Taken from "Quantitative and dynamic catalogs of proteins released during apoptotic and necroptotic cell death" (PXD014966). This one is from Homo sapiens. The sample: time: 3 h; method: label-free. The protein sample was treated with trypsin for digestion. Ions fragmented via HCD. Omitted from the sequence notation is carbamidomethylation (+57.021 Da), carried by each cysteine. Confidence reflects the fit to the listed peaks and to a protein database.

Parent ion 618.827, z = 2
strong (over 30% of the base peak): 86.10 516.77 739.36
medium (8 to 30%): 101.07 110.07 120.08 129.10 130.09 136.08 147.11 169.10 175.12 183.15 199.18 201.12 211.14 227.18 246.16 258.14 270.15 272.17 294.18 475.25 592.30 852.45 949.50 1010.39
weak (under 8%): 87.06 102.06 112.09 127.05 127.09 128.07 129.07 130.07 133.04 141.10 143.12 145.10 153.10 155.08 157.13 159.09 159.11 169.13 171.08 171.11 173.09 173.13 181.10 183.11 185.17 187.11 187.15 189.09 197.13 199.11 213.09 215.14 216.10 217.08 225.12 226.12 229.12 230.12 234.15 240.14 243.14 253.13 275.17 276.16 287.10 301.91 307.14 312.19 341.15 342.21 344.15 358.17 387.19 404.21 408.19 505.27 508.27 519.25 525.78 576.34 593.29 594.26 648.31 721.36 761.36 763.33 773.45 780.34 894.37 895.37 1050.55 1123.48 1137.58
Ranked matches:
#1 VSTPIFSTQEK - high, 99%
Chemical formula: C55H89N13O19
Backbone bonds with an ion: 10 of 10
From protein: Protein TASOR (TASOR, Q9UK61)
Location: 1047-1057
Protein's organism: Homo sapiens
Measured neutral mass: 1235.639 Da
Termini: one end was not made by the enzyme
Order taken from the database: none
What each peak is: 86.10 [imm L/I] | 101.07 [imm Q] | 102.06 [imm E] | 120.08 [imm F] | 129.10 [y1-H2O] | 130.09 [y1-NH3] | 147.11 [y1] | 159.11 [a2] | 169.10 [b2-H2O] | 171.08 [int. ST-H2O] | 171.11 [int. TP-CO] | 181.10 [int. TP-H2O] | 183.15 [int. PI-CO] | 187.11 [b2] | 189.09 [int. ST] | 199.11 [int. TP] | 211.14 [int. PI] | 230.12 [int. TQ] | 258.14 [y2-H2O] | 270.15 [b3-H2O] | 276.16 [y2] | 294.18 [int. TPI-H2O] | 312.19 [int. TPI] | 387.19 [y3-NH3] | 404.21 [y3] | 475.25 [y8++] | 505.27 [y4] | 516.77 [y9-H2O++] | 525.78 [y9++] | 592.30 [y5] | 721.36 [y6-H2O] | 739.36 [y6] | 852.45 [y7] | 949.50 [y8] | 1050.55 [y9] | 1137.58 [y10]